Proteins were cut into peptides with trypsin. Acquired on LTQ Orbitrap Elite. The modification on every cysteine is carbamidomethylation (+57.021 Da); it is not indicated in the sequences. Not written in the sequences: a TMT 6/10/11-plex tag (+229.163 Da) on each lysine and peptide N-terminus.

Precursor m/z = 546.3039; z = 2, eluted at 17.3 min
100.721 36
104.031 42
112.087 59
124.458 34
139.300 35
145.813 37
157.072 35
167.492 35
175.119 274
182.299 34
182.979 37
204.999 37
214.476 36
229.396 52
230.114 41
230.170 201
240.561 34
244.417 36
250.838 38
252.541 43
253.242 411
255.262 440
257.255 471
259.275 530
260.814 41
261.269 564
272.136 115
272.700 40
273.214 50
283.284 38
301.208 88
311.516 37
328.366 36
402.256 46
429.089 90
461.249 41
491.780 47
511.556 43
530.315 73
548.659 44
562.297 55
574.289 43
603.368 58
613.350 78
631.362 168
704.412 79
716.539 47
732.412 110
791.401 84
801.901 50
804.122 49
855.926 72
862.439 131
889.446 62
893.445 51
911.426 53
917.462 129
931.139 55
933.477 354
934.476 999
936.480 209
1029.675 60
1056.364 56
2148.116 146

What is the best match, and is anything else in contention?
ATQTTANR
Posterior probability: 0.99

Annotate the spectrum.
ion	m/z
y1	175.119
y4	461.249
y5	562.297
y7	791.401
b1	301.208
b2	402.256
b3	530.315
b4	631.362
b5	732.412
y2-NH3	272.136
b4-H2O	613.350
a1	273.214
a4	603.368
a5	704.412
imm. R-NH3	112.087
intact tag	230.170

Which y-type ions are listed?
y1, y4, y5 and y7.

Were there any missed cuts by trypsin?
It has none.

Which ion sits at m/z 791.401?
mz=791.401; ion=y7; description=the last 7 residues (TQTTANR), charge 1+

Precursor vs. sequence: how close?
We calculate m/z 546.3040, so the error is -0.1 ppm.